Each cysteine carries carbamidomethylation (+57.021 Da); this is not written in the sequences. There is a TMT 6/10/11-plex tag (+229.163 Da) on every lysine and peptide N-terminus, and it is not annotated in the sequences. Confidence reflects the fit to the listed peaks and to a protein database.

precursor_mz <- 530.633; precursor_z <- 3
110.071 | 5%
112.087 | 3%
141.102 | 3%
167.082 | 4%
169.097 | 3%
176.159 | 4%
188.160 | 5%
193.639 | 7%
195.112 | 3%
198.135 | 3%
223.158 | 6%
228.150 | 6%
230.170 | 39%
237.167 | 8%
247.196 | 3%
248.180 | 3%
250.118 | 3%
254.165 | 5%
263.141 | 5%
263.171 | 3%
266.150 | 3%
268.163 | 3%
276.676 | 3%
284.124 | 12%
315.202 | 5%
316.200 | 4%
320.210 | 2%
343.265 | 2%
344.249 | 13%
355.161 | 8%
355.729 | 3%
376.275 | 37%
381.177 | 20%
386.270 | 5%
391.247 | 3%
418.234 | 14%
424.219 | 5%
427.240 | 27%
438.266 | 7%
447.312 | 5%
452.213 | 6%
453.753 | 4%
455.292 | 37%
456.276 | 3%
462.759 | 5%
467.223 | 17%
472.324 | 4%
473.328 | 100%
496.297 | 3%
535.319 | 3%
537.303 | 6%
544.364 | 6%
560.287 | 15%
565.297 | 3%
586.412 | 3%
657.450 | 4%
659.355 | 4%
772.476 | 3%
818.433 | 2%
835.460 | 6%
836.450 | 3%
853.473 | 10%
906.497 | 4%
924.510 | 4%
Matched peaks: 112.09 Imm-R-17, 141.10 int. PA-28, 169.10 int. PA, 193.64 b1^2, 195.11 int. PP, 228.15 b2-98^2, 230.17 cleaved tag, 237.17 y2^2, 266.15 int. PPA, 276.68 b3-98^2, 284.12 int. PAD, 355.16 int. PADA, 376.28 y1, 381.18 int. PPAD, 386.27 b1, 418.23 b6-98^2, 452.21 int. PPADA, 453.75 b7-98^2, 455.29 b2-98, 467.22 b6^2, 473.33 y2, 565.30 int. PPADAI, 586.41 y3, 657.45 y4, 772.48 y5, 835.46 b6-98, 906.50 b7-98
Top candidate: RS[+79.9663]PPADAIPK, probability 99%
Calculated mass: 1588.8744 Da
Matched intensity: 65%
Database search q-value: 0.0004
Source protein: Regulator of chromosome condensation (RCC1, P18754)
Location: 10-19
Residues whose order the peaks leave open: S2-A5

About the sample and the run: The sample comes from Homo sapiens. Sample conditions: strain: KKU-213; material: biliary tract cancer cells; extract: IMAC phosphopeptide enrichment. Enzyme: trypsin. The mass spectrometer used for acquisition was Q Exactive.